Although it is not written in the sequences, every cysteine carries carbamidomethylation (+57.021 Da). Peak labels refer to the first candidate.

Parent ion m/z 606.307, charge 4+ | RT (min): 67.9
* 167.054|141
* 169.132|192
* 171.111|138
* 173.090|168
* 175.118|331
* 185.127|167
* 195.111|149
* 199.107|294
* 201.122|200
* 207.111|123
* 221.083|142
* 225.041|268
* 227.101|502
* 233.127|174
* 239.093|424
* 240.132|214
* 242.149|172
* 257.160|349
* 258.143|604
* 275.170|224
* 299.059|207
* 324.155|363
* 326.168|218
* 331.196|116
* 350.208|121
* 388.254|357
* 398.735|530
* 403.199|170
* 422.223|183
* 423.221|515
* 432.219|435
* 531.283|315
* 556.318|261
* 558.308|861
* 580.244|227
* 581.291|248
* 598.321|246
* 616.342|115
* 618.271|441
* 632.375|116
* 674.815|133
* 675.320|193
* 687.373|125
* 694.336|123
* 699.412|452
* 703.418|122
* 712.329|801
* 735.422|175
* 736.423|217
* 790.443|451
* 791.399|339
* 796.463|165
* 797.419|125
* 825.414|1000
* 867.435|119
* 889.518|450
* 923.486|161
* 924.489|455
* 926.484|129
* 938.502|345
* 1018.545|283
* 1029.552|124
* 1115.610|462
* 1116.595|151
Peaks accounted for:
175.118	y1 +R
432.219	y4 +GAE
531.283	y5 +V
694.336	y6 +Y
791.399	y7 +P
171.111	b2 +GL
923.486	b9
581.291	b11++ +TH
Potential peptides:
1. GLPVFQSHGTHDEILPYVGAER 0.90
Mods: none
Elemental formula: C109H164N30O33
Monoisotopic mass: 2421.2077 Da
Explained intensity: 12%
Protein: Putative Carboxylesterase (NITMOv2_4850, A0A0K2GJT7)

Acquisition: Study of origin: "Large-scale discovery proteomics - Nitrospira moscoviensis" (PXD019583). Derived from Nitrospira moscoviensis. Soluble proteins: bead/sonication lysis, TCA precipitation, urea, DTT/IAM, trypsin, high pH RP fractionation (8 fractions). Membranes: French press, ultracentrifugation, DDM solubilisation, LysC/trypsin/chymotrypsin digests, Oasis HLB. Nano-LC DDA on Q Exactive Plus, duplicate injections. Sample conditions: run type: fraction series; strain: M-1; genome: NZ_CP011801.1; material: cells; medium: NOB mineral salts medium with nitrite; setting: membrane bioreactor, steady state; extract: soluble protein fraction, high pH reversed-phase fractionated; fraction: high pH fraction 6. The proteins underwent trypsin digestion.